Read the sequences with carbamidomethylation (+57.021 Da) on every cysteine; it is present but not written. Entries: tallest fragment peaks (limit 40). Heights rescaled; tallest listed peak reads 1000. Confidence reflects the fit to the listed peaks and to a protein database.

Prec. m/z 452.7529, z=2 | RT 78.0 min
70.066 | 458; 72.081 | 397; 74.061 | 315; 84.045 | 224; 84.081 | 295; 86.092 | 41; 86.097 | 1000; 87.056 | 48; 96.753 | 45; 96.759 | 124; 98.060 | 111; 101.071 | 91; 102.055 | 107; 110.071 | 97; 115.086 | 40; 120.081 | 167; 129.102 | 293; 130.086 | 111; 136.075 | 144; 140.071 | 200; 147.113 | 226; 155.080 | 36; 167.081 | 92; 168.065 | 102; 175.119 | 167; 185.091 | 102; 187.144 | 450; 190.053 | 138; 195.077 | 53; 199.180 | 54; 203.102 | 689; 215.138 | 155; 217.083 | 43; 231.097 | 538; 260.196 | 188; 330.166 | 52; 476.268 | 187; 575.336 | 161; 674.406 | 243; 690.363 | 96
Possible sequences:
* TEVVSELK: 0.99
PTMs: none
Formula: C39H69N9O15
Protein: Eukaryotic translation initiation factor 3 subunit E (TRIADDRAFT_50473, B3S263)
Residues: 76-83
Explained peaks:
72.081: immonium V
74.061: a1
84.045: immonium E-H2O
84.081: immonium K-NH3
86.097: immonium L/I
102.055: immonium E
129.102: y1-H2O
130.086: y1-NH3
147.113: y1
203.102: a2
217.083: int SE
231.097: b2
260.196: y2
330.166: b3
476.268: y4
575.336: y5
674.406: y6

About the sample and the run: The biological source of the sample is Trichoplax sp. H2. Experimental condition: material: whole animals. The peptides result from digestion with trypsin. The instrument in this experiment was Q Exactive; ions were fragmented by HCD.